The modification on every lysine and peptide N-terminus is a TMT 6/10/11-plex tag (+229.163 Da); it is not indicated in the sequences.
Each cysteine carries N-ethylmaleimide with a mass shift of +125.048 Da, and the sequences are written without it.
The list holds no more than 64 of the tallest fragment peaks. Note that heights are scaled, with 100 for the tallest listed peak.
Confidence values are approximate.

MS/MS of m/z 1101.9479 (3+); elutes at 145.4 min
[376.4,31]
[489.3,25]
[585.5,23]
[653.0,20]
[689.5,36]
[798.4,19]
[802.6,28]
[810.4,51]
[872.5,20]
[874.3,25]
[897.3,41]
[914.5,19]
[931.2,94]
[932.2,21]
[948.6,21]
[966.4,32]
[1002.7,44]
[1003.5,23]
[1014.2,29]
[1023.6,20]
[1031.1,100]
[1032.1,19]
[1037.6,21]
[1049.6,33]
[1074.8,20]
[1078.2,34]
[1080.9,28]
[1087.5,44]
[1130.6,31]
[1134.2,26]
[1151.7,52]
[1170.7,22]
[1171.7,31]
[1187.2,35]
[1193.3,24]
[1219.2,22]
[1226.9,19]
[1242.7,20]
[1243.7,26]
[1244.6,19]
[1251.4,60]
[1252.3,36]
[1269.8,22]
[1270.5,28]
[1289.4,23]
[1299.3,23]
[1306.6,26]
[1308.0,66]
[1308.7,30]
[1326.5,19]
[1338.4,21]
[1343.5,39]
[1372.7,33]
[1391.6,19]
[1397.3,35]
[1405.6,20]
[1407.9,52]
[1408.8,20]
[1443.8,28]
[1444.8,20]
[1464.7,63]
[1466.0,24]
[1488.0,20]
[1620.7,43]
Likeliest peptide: KLEGDSTDLSDQIAELQAQ[+0.9840]IAELK
Conf.: 95%
Other possibilities: none in contention
Formula: C135[13C]12H246N31[15N]3O50 | Calculated mass: 3302.8066 Da | Explained intensity: 53% | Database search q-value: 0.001 | Protein match: Myosin-9 (Myh9, Q8VDD5) | Protein positions: 1052-1075 | Observed mass: 3302.822 Da | Stretches of unproven order: K1-D8, L9-D11, A21-E22
Annotated peaks: 1031.1 = b(15)(2+), 931.2 = b(13)(2+), 1308.0 = b(20)(2+), 1464.7 = b(23)(2+), 1251.4 = b(19)(2+), 1151.7 = b(17)(2+), 810.4 = b(11)(2+), 1002.7 = y(7), 1087.5 = b(16)(2+), 689.5 = y(4), 1187.2 = b(18)(2+), 1372.7 = y(10), 966.4 = b(14)(2+), 1171.7 = b(7)-H2O, 1130.6 = y(8), 376.4 = y(1), 1443.8 = y(11), 802.6 = y(5), 1243.7 = y(9), 874.3 = b(12)(2+), 489.3 = y(2), 1003.5 = y(7) 13C, 1299.3 = b(20)-H2O(2+), 1444.8 = y(11) 13C, 653.0 = b(8)(2+), 1242.7 = b(19)-H2O(2+), 914.5 = y(6)-NH3, 1244.6 = y(9) 13C

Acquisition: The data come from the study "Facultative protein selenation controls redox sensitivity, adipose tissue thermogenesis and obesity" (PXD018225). The analysed material came from Mus musculus. Proteolysis: trypsin. Acquisition details: instrument LTQ Orbitrap Velos, fragmentation CID. Low-resolution MS/MS; allow 0.5 m/z on fragment masses.